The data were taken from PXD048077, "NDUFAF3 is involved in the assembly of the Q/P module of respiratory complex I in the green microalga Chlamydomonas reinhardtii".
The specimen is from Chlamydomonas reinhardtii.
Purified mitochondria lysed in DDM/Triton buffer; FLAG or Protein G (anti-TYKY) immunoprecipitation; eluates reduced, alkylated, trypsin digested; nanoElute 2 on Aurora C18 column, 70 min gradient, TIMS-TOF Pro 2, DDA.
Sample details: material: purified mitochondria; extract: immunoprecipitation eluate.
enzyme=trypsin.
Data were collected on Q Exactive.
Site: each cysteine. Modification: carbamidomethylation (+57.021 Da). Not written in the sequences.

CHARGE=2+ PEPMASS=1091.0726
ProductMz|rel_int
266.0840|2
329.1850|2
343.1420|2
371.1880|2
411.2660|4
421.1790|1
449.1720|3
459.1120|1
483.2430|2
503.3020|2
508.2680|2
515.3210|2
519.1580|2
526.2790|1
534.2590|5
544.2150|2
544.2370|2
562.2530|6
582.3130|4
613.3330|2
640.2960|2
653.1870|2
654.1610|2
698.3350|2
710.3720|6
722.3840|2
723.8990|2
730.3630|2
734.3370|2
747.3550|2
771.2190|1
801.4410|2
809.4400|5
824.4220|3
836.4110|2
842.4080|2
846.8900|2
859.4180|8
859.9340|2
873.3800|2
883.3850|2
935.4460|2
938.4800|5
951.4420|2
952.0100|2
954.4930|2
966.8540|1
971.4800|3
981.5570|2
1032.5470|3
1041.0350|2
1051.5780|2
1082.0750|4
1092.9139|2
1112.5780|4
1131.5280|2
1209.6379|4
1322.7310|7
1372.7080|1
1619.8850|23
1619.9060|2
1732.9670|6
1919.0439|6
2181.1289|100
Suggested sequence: FDGELPSILSALEVQGHNVR, 99%
Formula: C96H153N27O31
Taxon: Chlamydomonas reinhardtii
Precursor neutral mass: 2180.131 Da
Order not shown by the fragments: F1-D2, G3-E4, P6-I8, S10-A11, G16-N18, V19-R20
Assignments: 449.1720 -> b4, 508.2680 -> y4-17, 534.2590 -> a5, 544.2370 -> b5-18, 562.2530 -> b5, 582.3130 -> y5, 710.3720 -> y6, 801.4410 -> y15-18^2, 809.4400 -> y7, 859.4180 -> b8, 938.4800 -> y8, 954.4930 -> b18^2, 1051.5780 -> y9, 1082.0750 -> precursor-18^2, 1112.5780 -> b11-18, 1209.6379 -> y11, 1322.7310 -> y12, 1372.7080 -> b13, 1619.8850 -> y15, 1732.9670 -> y16, 1919.0439 -> y18, 2181.1289 -> precursor